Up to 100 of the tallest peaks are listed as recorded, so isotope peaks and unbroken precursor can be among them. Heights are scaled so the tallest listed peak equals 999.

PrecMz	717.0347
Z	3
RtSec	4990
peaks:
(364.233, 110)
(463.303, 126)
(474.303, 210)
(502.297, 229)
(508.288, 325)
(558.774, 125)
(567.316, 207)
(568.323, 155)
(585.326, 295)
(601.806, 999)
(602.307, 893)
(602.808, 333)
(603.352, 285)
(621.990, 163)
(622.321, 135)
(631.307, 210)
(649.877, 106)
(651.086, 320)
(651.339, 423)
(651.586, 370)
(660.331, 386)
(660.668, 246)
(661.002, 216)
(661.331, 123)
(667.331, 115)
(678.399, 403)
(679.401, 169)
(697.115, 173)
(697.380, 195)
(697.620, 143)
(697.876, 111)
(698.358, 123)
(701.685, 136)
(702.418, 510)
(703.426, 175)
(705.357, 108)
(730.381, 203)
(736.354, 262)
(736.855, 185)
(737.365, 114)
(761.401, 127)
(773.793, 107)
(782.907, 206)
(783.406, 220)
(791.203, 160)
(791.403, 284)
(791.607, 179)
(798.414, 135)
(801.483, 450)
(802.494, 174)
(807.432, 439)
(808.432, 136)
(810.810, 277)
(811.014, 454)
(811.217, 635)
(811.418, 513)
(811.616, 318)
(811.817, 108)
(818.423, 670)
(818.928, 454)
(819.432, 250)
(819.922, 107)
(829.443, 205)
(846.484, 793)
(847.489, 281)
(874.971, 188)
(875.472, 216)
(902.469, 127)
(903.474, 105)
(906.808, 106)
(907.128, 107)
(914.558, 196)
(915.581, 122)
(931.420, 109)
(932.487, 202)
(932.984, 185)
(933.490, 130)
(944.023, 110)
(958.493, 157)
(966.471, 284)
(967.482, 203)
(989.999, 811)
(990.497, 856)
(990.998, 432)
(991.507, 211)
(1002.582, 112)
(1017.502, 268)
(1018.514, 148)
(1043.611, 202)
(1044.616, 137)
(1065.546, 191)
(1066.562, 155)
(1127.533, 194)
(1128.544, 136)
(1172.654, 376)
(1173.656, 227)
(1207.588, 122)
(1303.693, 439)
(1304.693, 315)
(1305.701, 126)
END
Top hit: GIDDLAQ(+0.98)HYLSKEGIYAVR
Estimated probability: 95%
PTMs: deamidation on Q7
Peak assignments: 508.288 y4; 621.990 y16 3+; 622.321 y16 3+ 13C; 660.331 y17 3+; 660.668 y17 3+ 13C; 661.002 y17 3+ 13C2; 661.331 y17 3+ 13C3; 678.399 y6; 679.401 y6 13C; 736.354 b13 2+; 736.855 b13 2+ 13C; 782.907 y13 2+; 783.406 y13 2+ 13C; 807.432 y7; 808.432 y7 13C; 818.423 y14 2+; 818.928 y14 2+ 13C; 819.432 y14 2+ 13C2; 874.971 y15 2+; 875.472 y15 2+ 13C; 932.487 y16 2+; 932.984 y16 2+ 13C; 933.490 y16 2+ 13C2; 989.999 y17 2+; 990.497 y17 2+ 13C; 990.998 y17 2+ 13C2; 991.507 y17 2+ 13C3; 1127.533 b10; 1128.544 b10 13C

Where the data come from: The study develops a proteomic stable isotope probing method that identifies and quantifies 15N incorporation into thousands of proteins from microbial community samples. It was validated with acid mine drainage biofilm standards of known 15N enrichment and then used to follow 15N flow from established into regrowing biofilms over time. These runs are repeat injections of one dynamic SIP sample at the first time point. Sample details: organism: acid mine drainage microbial community; material: biofilm; time: time point 0; setting: laboratory bioreactor, 40 °C, aerobic. The digesting enzyme was trypsin. Note that the data were acquired on LTQ Orbitrap Velos with CID fragmentation.